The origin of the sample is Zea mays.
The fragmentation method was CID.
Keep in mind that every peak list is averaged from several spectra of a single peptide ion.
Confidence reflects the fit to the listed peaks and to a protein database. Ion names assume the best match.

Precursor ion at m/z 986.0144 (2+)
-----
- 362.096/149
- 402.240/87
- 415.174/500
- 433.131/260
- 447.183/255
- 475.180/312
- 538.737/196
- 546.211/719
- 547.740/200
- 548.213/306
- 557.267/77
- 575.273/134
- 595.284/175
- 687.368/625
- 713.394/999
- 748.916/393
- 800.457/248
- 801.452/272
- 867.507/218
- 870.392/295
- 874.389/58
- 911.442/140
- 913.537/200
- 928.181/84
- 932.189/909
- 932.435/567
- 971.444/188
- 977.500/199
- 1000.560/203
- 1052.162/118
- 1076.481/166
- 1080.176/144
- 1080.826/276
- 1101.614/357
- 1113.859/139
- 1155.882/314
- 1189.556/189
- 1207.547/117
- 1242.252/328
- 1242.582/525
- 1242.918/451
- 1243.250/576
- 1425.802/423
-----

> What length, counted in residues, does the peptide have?
It contains 19 residues.

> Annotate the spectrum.
y4 = 402.240, y7 +GEV = 687.368, y8 +I = 800.457, y9 +L = 913.537, y10 +S = 1000.560, y11 +T = 1101.614, y14 +PNL = 1425.802, y14++ = 713.394, y15++ +A = 748.916, b3 +MN(+0.98)D = 362.096, b4 +I = 475.180, b5 +A = 546.211, b8 +PNL = 870.392, b9 +T = 971.444, a4 = 447.183, parent-NH3++ = 977.500, int N(+0.98)DIA = 415.174

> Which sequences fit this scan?
MN(+0.98)DIAPNLTSLIGEVVGAR
Confidence: 99%
Could also be: none close

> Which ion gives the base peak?
For m/z 713.394, the assignment is y14++: the last 14 residues (PNLTSLIGEVVGAR), charge 2+.

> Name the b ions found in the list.
b3, b4, b5, b8 and b9.

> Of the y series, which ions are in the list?
y4, y7, y8, y9, y10, y11, y14 and y15.

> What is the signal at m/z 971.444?
Assignment for m/z 971.444: b9, i.e. the first 9 residues (MNDIAPNLT), charge 1+.